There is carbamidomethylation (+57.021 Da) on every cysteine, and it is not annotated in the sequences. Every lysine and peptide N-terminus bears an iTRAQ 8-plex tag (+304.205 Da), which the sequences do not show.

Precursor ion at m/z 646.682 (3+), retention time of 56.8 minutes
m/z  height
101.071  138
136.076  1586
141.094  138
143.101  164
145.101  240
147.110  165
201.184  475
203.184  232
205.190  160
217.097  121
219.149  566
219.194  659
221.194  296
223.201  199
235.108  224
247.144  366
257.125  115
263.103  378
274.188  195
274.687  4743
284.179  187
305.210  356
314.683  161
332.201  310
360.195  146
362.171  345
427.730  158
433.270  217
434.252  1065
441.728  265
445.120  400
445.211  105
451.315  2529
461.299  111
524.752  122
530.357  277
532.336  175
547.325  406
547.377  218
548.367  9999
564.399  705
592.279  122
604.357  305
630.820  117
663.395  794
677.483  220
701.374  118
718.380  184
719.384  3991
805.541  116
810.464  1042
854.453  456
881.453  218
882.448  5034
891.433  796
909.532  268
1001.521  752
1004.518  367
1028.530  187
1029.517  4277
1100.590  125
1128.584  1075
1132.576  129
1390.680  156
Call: ELGDYFVFDPK
ID confidence: 90%
PTMs: only the fixed ones; Monoisotopic mass: 1937.0396 Da; Matched intensity: 82%; Bond coverage: 9 of 10; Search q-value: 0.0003; Protein match: Protein diaphanous homolog 1 (Diaph1, F1M775); Protein positions: 1110-1120; Order not shown by the fragments: L2-G3
Ions assigned: 136.076: imm Y, 219.149: internal FV-28, 235.108: internal FD-28, 247.144: internal FV, 263.103: internal FD, 274.687: y2(2+), 305.210: tag ion, 332.201: y3(2+), 362.171: internal VFD, 434.252: b1, 451.315: y1, 530.357: y2-18, 548.367: y2, 604.357: b3, 663.395: y3, 701.374: b4-18, 719.384: b4, 810.464: y4, 854.453: a5, 882.448: b5, 909.532: y5, 1001.521: a6, 1029.517: b6, 1100.590: a7, 1128.584: b7, 1390.680: b9
Probably mixed in: QVEDDIQQLLK, 3+, precursor 646.38. Ions: 532.336: b2, 564.399: y2, 677.483: y3, 805.541: y4, 891.433: b5, 1004.518: b6, 1132.576: b7

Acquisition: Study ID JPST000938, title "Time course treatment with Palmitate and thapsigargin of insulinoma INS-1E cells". Taxonomy: Rattus rattus. The sample: material: INS-1E insulinoma cells; strain: INS-1E. The digesting enzyme was trypsin. Data were collected with HCD fragmentation on LTQ Orbitrap Velos.